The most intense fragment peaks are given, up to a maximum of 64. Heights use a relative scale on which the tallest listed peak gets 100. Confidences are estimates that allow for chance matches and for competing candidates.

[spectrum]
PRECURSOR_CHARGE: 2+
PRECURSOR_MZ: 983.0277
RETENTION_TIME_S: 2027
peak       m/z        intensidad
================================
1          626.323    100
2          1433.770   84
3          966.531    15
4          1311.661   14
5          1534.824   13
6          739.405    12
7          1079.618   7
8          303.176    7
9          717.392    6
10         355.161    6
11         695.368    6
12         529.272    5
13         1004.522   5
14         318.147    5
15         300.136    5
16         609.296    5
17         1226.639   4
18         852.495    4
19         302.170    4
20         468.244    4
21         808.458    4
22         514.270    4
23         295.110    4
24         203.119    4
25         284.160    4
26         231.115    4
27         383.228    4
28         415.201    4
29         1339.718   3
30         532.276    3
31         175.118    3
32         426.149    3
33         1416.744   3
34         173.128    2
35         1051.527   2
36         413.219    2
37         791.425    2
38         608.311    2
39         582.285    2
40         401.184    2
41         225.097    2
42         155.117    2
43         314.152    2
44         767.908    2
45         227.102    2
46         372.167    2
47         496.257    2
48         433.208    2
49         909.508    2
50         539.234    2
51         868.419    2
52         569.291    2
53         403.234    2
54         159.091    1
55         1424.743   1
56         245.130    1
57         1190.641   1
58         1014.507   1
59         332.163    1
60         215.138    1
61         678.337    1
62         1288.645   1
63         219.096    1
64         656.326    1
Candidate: VMSLTPEQINLLPPEQR (prob. 99%)
Mods: none
Chemical formula: C86H145N23O27S
Monoisotopic mass: 1964.0401 Da
Cleavages seen: 12 of 16
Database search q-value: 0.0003
Termini: one end was not made by the enzyme
Order not shown by the fragments: V1-M2, P6-Q8, P14-E15
Peak annotations: 175.12 = y1+, 303.18 = y2+, 529.27 = y4+, 626.32 = y5+, 739.41 = y6+, 852.50 = y7+, 966.53 = y8+, 1079.62 = y9+, 1433.77 = y12+, 717.39 = y12++, 1534.82 = y13+, 767.91 = y13++, 231.12 = b2+, 318.15 = b3+, 532.28 = b5+, 1226.64 = b11+, 1339.72 = b12+, 608.31 = y5-H2O+, 609.30 = y5-NH3+, 1190.64 = y10-NH3+, 1416.74 = y12-NH3+, 300.14 = b3-H2O+, 413.22 = b4-H2O+, 514.27 = b5-H2O+, 868.42 = b8-H2O+, 203.12 = a2+, 215.14 = int. LT, 227.10 = int. PE, 284.16 = int. SLT-H2O, 302.17 = int. SLT, 314.15 = int. MSL-H2O, 332.16 = int. MSL, 355.16 = int. PEQ, 433.21 = int. MSLT, 468.24 = int. PEQI, 582.29 = int. PEQIN, 695.37 = int. PEQINL

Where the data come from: In terms of species, the sample is from Arabidopsis thaliana. Proteins were digested with trypsin.